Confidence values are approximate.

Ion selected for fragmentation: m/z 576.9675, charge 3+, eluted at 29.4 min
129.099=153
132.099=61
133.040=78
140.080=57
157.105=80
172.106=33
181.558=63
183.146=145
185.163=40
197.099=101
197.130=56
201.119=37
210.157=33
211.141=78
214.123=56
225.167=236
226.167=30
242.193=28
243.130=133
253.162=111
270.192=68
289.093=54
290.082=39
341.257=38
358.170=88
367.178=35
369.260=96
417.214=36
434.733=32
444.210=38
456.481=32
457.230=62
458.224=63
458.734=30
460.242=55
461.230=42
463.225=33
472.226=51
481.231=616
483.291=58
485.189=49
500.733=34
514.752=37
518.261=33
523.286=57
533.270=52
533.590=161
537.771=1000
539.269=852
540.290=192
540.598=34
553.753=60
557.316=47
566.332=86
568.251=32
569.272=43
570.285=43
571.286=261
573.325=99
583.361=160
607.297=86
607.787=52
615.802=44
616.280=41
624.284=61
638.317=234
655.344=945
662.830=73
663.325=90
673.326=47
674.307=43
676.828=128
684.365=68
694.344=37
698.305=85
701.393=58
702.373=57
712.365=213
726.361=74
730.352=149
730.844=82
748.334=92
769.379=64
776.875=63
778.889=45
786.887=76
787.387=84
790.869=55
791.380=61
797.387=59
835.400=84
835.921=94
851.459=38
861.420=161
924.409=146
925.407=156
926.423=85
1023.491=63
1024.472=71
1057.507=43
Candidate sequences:
* RLVNGDGRC[+57.0215]QGRVEI (prob. 99%)
Chemical formula: C69H121N27O23S | Mass error: -2.5 ppm | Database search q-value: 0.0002 | Protein's organism: Homo sapiens | Order not fixed by the main ion series: G5-D6, R12-E14
Ion assignments:
132.099	y1
573.325	y5
701.393	y6
861.420	y7
537.771	y9^2
730.352	y13^2
786.887	y14^2
270.192	b2
369.260	b3
483.291	b4
655.344	b6
712.365	b7
434.733	b8^2
514.752	b9^2
607.297	b11^2
243.130	y2-H2O
684.365	y6-NH3
1057.507	y9-NH3
253.162	b2-NH3
523.286	b5-NH3
638.317	b6-NH3
694.344	b7-H2O
851.459	b8-NH3
676.828	b12-NH3^2
726.361	b13-NH3^2
790.869	b14-NH3^2
242.193	a2
341.257	a3
571.286	parent-NH3^3
787.387	y14^2 M+1

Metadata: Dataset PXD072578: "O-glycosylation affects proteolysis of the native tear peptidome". Source organism: Homo sapiens. Experimental condition: material: tear fluid; extract: endogenous peptides (10 kDa filtrate). No protease step here; the peptides were measured undigested. Instrument = Orbitrap Eclipse; fragmentation = HCD.